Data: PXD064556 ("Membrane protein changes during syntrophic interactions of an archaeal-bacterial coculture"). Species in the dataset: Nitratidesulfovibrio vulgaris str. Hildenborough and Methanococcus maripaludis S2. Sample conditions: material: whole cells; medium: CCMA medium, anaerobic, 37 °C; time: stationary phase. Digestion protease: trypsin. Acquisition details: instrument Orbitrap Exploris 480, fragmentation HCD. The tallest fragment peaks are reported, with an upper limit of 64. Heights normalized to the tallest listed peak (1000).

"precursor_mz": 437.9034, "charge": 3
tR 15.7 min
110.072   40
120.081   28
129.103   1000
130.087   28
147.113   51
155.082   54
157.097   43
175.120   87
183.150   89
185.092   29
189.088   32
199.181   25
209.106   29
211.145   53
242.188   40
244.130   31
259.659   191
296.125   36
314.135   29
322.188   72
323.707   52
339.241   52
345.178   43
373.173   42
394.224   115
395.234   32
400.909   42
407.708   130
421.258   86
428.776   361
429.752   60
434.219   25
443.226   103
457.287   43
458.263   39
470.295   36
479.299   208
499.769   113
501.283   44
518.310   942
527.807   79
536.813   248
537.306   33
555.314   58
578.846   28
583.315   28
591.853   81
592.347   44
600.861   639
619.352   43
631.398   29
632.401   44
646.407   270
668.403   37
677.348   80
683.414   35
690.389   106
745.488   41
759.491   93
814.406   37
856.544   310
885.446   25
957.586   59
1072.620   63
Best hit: EALLAHSDNLTK 90%
Modifications: none
Share of listed intensity explained: 24%
Measured neutral mass: 1310.688 Da
Identified fragments:
129.103	y1-H2O
407.708	y7++
499.769	y9++
443.226	y8++
677.348	y6
147.113	y1
110.072	imm(H)
458.263	y4-NH3
814.406	y7
130.087	y1-NH3
583.315	y11-NH3++
885.446	y8
434.219	y8-H2O++
Likely also present: IKDTPIKPVFR, 3+, precursor 438.61. Ions: y1 175.120, b2 242.188, y2 322.188, y3 421.258, y4 518.310, b5 555.314, y5 646.407, b6 668.403, y6 759.491, y7 856.544, y8 957.586, y9 1072.620